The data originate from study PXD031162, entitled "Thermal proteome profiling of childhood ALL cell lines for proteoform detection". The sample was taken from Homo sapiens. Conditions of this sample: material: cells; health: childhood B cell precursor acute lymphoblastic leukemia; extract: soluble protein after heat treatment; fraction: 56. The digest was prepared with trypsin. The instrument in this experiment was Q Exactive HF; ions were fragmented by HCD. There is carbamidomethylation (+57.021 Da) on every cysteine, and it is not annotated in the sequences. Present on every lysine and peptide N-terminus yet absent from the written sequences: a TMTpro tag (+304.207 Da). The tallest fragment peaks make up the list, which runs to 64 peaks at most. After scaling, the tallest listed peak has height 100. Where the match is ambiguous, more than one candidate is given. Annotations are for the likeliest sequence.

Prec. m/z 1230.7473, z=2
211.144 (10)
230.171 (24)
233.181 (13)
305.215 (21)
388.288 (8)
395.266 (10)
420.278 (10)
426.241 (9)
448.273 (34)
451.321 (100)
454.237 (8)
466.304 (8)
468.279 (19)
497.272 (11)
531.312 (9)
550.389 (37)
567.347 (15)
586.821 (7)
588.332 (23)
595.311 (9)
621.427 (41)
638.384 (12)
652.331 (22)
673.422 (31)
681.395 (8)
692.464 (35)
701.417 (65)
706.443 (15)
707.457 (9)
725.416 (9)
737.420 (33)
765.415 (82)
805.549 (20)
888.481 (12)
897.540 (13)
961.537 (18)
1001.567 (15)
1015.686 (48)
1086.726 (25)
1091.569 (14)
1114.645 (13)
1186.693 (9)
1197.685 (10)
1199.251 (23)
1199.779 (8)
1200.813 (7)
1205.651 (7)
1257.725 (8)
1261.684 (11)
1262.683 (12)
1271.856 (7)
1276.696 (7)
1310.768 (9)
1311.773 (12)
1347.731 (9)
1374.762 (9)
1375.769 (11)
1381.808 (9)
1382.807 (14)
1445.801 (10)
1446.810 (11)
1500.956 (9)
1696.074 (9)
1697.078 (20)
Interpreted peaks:
211.14 → LP internal
305.22 → cleaved tag
395.27 → IAPI internal
420.28 → a1
448.27 → b1
451.32 → y1
466.30 → PIIAA internal
497.27 → PVGTAA internal
531.31 → b2-CH4SO
550.39 → y2
588.33 → b3-CH4SO
595.31 → b2
621.43 → y3
652.33 → b3
692.46 → y4
701.42 → b4-CH4SO
737.42 → a4
765.42 → b4
805.55 → y5
897.54 → b6-CH4SO
961.54 → b6
1015.69 → y7
1086.73 → y8
1197.69 → b10-CH4SO
1261.68 → b10
1262.68 → b10 isotope
1310.77 → b11-CH4SO
1311.77 → b11-CH4SO isotope
1374.76 → b11
1375.77 → b11 isotope
1381.81 → b12-CH4SO
1382.81 → b12-CH4SO isotope
1445.80 → b12
1446.81 → b12 isotope
1696.07 → y15
Best candidate: E[+14.0157]M[+15.9949]GLPVGTAAIAPIIAAVK
Confidence in the match: fairly confident
Could also be: none close
Precursor error: +4.8 ppm
Share of listed intensity explained: 70%
Backbone bonds with an ion: 13 of 18
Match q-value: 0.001
From protein: Zinc phosphodiesterase ELAC protein 2 (ELAC2, Q9BQ52)
Position in protein: 261-279
Taxon: Homo sapiens
Residues whose order the peaks leave open: P5-V6, G7-A10, P13-I14